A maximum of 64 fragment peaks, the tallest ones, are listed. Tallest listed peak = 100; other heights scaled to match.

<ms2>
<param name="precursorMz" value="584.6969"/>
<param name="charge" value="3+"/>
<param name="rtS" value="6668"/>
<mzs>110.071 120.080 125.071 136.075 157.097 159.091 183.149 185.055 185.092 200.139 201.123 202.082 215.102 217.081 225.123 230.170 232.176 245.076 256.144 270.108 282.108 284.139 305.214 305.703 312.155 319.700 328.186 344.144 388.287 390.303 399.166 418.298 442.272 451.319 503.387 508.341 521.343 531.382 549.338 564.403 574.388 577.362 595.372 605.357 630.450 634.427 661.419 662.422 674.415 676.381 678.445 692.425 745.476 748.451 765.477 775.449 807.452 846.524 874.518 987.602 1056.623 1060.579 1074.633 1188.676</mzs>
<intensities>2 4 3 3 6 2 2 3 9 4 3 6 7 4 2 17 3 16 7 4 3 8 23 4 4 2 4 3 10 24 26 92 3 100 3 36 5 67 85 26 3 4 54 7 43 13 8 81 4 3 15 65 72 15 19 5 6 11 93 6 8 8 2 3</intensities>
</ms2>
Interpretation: (tmtpro)-IIVDELSNLK(tmtpro) [0.99]
Calculated mass: 1751.0690 Da
Precursor mass error: -0.1 ppm
Intensity explained: 57%
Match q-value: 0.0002
Species: Mus musculus
Precursor neutral mass: 1751.069 Da
Residues the ladder does not order: none
Identified fragments: y1 (451.32), y2 (564.40), y3 (678.45), y4 (765.48), b1 (418.30), b2 (531.38), b3 (630.45), b4 (745.48), b5 (874.52), b6 (987.60), b7 (1074.63), b8 (1188.68), y3-NH3 (661.42), y4-NH3 (748.45), b7-H2O (1056.62), a1 (390.30), a2 (503.39), a5 (846.52), internal-LS (201.12), internal-SN (202.08), internal-VD (215.10), internal-DE-CO (217.08), internal-DE (245.08), internal-IVD (328.19), internal-VDE (344.14), whole tag (305.21)
Probable second peptide in the scan: (tmtpro)-IMLPWDPSGK(tmtpro)/3 at m/z 584.67, with y2 (508.34), b2 (549.34), y3 (595.37), b3 (662.42), y4 (692.43), y5 (807.45), b6 (1060.58)

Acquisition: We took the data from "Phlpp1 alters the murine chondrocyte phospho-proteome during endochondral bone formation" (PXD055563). The biological material was derived from Mus musculus. The sample: material: chondrocytes; extract: total protein (unenriched); fraction: 10. The peptides result from digestion with trypsin. MS used: Orbitrap Fusion Lumos.